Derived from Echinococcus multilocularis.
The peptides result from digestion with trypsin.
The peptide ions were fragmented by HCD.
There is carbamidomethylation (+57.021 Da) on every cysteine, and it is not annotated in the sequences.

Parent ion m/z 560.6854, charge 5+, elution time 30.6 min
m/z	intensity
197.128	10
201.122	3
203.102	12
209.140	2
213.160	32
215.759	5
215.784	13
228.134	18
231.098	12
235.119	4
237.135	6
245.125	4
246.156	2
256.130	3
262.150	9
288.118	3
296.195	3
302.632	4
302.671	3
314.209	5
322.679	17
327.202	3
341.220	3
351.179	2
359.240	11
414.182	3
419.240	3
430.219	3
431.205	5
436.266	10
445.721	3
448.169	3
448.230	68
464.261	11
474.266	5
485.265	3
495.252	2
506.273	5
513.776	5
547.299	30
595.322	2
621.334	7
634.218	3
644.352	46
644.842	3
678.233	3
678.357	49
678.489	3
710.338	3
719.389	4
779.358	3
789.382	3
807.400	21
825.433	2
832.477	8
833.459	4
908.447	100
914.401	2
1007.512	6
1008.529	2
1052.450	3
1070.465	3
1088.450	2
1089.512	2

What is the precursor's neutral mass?
2798.391 Da, where the mass equals 5 times (m/z − 1.00728).

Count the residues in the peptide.
It contains 26 residues.

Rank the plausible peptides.
LNVHPSAIHGYVVGEHGDSSVPVWSR, probability 0.99

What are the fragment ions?
228.134 = b2 | 245.125 = y2-NH3 | 256.130 = int(PSA) | 262.150 = y2 | 296.195 = int(VPV) | 322.679 = y5++ | 327.202 = b3 | 351.179 = int(NVH) | 430.219 = y3-H2O | 431.205 = y3-NH3 | 436.266 = a4 | 448.230 = y3 | 464.261 = b4 | 485.265 = b9++ | 506.273 = int(PSAIH) | 513.776 = b10++ | 547.299 = y4 | 644.352 = y5 | 644.842 = b12++ | 719.389 = b7 | 832.477 = b8 | 1008.529 = b10-H2O
Probable second peptide in the scan: LVTEGFDLAR (2+), giving 213.160 = b2 | 246.156 = y2 | 314.209 = b3 | 359.240 = y3 | 474.266 = y4 | 621.334 = y5 | 678.357 = y6 | 807.400 = y7 | 908.447 = y8 | 1007.512 = y9